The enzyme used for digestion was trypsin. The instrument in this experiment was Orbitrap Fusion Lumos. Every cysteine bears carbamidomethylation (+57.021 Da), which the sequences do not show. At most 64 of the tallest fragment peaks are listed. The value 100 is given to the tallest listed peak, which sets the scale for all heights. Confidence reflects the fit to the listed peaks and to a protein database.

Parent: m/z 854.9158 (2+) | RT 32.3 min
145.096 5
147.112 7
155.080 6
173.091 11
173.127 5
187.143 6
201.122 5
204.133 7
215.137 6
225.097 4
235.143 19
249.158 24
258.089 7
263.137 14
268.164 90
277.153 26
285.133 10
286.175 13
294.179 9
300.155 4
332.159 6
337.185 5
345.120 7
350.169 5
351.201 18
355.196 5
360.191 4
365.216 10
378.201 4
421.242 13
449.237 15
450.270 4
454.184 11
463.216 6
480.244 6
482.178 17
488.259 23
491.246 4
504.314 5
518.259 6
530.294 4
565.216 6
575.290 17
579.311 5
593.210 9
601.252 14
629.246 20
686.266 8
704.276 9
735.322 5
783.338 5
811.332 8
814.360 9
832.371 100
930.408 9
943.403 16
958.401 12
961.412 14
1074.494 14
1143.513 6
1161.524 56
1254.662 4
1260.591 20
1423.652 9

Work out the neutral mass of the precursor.
That works out to 1707.817 Da: (m/z − 1.00728) × 2.

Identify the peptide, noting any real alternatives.
ATIYVSLEPCSHFGK - secure

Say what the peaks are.
147.112,y1
204.133,y2
351.201,y3
488.259,y4
575.290,y5
735.322,y6
832.371,y7
961.412,y8
1074.494,y9
1161.524,y10
1260.591,y11
1423.652,y12
173.091,b2
286.175,b3
449.237,b4
814.360,y7-H2O
943.403,y8-H2O
1143.513,y10-H2O
155.080,b2-H2O
268.164,b3-H2O
530.294,b5-H2O
145.096,a2
421.242,a4
173.127,internal-SL-CO
187.143,internal-TI-CO
201.122,internal-SL
215.137,internal-TI
225.097,internal-SH
235.143,internal-YV-CO
249.158,internal-IY-CO
258.089,internal-PC
263.137,internal-YV
277.153,internal-IY
285.133,internal-HF
332.159,internal-YVS-H2O
345.120,internal-PCS
350.169,internal-YVS
360.191,internal-TIY-H2O
378.201,internal-TIY
482.178,internal-PCSH
629.246,internal-PCSHF
686.266,internal-PCSHFG